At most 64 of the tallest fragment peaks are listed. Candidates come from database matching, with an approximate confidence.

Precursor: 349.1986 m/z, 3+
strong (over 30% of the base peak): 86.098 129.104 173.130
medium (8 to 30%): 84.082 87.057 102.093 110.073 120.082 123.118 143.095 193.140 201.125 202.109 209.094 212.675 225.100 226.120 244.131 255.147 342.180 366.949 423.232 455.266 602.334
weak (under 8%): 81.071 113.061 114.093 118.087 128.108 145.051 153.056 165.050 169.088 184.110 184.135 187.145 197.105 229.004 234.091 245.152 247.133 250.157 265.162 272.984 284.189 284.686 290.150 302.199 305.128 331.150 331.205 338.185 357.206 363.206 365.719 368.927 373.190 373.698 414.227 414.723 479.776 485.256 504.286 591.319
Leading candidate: SLDKFLSHV (99%)
Modifications: none
Chemical formula: C48H76N12O14
Calculated mass: 1044.5604 Da
Error: +13.0 ppm
Species: Homo sapiens
Order not shown by the fragments: none
What each peak is:
- immonium K-NH3, 84.08
- immonium L/I, 86.10
- immonium H, 110.07
- y1, 118.09
- immonium F, 120.08
- a2, 173.13
- int(SH-CO), 197.11
- b2, 201.13
- int(SH), 225.10
- int(DK), 244.13
- y2, 255.15
- int(LSH), 338.19
- y3, 342.18
- y6-NH3 2+, 357.21
- y6 2+, 365.72
- y7-H2O 2+, 414.23
- y7-NH3 2+, 414.72
- y7 2+, 423.23
- y4, 455.27
- y8 2+, 479.78
- int(FLSH), 485.26
- int(LDKF), 504.29
- b5, 591.32
- y5, 602.33

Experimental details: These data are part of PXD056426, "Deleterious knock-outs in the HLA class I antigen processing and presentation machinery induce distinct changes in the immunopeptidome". organism=Homo sapiens. The sample: strain: HAP1; material: cultured cells; extract: HLA class I immunopeptides (W6/32 immunoprecipitation). The peptides went into the measurement without being digested by a protease. MS2 spectra: HCD, acquired on Q Exactive HF.